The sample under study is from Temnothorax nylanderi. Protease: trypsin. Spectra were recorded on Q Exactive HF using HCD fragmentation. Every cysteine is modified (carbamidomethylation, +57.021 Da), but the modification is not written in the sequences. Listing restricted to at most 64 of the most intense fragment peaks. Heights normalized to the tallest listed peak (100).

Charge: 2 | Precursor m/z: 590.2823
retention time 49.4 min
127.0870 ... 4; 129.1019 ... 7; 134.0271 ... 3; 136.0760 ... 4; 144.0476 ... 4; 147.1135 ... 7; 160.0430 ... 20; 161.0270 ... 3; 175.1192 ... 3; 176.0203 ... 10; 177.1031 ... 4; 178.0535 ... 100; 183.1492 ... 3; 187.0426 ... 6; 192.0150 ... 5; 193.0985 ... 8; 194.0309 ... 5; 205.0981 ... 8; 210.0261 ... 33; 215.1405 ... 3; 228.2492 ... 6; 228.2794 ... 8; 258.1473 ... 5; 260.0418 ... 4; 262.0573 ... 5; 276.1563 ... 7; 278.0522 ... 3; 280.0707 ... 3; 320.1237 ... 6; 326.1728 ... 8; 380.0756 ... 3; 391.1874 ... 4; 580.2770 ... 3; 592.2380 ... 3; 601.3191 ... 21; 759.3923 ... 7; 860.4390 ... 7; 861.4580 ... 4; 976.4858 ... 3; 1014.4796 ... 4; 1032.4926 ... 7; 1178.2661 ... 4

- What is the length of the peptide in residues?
  Peptide length = 11 residues.

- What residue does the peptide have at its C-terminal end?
  The residue is lysine (K).

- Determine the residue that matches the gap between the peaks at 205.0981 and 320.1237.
  Observed difference: 115.0256. Matching residue: aspartate (D). Residue mass: 115.0269.

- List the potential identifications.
  FGDTGTPLDEK, probability 0.99

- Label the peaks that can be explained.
  129.10 is y1-H2O, 147.11 is y1, 177.10 is a2, 205.10 is b2, 258.15 is y2-H2O, 276.16 is y2, 320.12 is b3, 326.17 is internal PLD, 391.19 is y3, 601.32 is y5, 759.39 is y7, 860.44 is y8, 1014.48 is y10-H2O, 1032.49 is y10

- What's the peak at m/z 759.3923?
  At m/z 759.3923 the ion is y7, which denotes the last 7 residues (GTPLDEK), charge 1+.

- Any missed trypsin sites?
  Count: 0.